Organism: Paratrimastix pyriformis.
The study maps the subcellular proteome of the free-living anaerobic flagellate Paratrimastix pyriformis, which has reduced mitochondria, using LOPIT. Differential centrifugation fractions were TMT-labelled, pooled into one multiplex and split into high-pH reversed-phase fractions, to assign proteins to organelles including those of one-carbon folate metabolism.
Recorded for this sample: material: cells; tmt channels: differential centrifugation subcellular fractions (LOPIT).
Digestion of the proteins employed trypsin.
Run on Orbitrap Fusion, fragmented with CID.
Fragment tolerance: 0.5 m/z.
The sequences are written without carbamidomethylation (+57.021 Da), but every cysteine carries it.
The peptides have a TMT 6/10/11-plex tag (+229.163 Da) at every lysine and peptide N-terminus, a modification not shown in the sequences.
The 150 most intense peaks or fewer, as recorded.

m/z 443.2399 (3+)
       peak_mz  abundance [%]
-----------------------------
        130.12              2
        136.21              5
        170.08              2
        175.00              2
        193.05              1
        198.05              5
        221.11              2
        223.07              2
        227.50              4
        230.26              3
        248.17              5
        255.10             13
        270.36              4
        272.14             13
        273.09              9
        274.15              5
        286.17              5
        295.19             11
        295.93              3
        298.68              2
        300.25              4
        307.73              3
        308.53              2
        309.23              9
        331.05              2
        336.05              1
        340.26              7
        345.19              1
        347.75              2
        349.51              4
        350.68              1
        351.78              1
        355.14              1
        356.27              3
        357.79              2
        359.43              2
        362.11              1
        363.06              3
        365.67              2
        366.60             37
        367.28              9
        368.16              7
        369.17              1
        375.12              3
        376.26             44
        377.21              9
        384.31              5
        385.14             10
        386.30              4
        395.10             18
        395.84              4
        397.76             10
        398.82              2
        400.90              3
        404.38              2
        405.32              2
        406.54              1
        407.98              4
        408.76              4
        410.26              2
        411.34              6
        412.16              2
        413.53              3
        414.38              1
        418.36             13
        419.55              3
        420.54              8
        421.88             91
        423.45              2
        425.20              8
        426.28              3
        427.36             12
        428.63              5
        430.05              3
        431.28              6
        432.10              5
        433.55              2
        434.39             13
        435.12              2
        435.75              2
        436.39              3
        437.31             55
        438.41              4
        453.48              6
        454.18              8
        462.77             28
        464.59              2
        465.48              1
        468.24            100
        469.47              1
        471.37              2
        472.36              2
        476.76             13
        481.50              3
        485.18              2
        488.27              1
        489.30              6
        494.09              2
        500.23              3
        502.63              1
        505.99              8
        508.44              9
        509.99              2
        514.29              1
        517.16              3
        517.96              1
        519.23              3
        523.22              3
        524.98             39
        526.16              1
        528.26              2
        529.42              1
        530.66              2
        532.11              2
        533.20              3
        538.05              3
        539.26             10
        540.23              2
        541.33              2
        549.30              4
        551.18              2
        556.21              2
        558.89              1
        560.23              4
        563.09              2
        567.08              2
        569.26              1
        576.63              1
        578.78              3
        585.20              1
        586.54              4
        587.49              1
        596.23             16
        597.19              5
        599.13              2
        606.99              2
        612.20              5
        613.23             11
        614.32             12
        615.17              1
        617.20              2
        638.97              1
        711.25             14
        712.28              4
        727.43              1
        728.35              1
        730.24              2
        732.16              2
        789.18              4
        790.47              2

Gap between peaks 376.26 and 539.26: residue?
The difference is 163.00, which corresponds to tyrosine (Y), residue mass 163.06.

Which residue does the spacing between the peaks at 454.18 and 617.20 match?
It works out to 163.02, which fits tyrosine (Y) (residue mass 163.06).

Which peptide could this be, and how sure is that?
  HSYDGYK - 0.99

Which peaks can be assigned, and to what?
309.23 is b3^2+ | 366.60 is b4^2+ | 376.26 is y1 | 377.21 is y1 13C | 395.10 is b5^2+ | 437.31 is parent-H2O^3+ | 454.18 is b2 | 476.76 is b6^2+ | 539.26 is y2 | 540.23 is y2 13C | 596.23 is y3 | 597.19 is y3 13C | 617.20 is b3 | 711.25 is y4 | 712.28 is y4 13C

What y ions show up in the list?
y1, y2, y3 and y4.

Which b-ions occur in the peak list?
b2, b3, b4, b5 and b6.

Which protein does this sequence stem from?
Eukaryotic translation initiation factor 2 alpha kinase (PAPYR_934, A0ABQ8UT59), residues 1021 to 1027.

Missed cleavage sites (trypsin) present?
No site was missed.